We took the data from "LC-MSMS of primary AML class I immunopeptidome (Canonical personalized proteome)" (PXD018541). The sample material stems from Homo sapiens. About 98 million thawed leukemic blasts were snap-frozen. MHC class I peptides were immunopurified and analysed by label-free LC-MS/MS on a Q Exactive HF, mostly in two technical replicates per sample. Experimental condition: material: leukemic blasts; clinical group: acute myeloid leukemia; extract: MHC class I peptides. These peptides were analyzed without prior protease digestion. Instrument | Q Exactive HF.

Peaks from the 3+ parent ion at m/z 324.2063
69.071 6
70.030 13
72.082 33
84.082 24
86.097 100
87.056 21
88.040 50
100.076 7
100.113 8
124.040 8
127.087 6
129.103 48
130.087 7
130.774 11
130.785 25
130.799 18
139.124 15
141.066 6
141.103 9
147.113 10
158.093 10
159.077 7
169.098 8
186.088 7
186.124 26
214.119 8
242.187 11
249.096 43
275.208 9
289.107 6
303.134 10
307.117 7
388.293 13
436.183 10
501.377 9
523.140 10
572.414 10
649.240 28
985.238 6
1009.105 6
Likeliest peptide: NVNAAILKK
Confidence: high, 99%
Mods: none
Formula: C43H79N13O12
Precursor mass error: -0.0 ppm
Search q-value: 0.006
Source protein: S-phase kinase-associated protein 1 (SKP1, P63208)
Organism: Homo sapiens
Measured neutral mass: 969.597 Da
What each peak is: V immonium = 72.08, K-NH3 immonium = 84.08, L/I immonium = 86.10, a_1 = 87.06, y_1-H2O = 129.10, y_1-NH3 = 130.09, y_1 = 147.11, a_2 = 186.12, b_2 = 214.12, y_2 = 275.21, y_3 = 388.29, y_4 = 501.38, y_5 = 572.41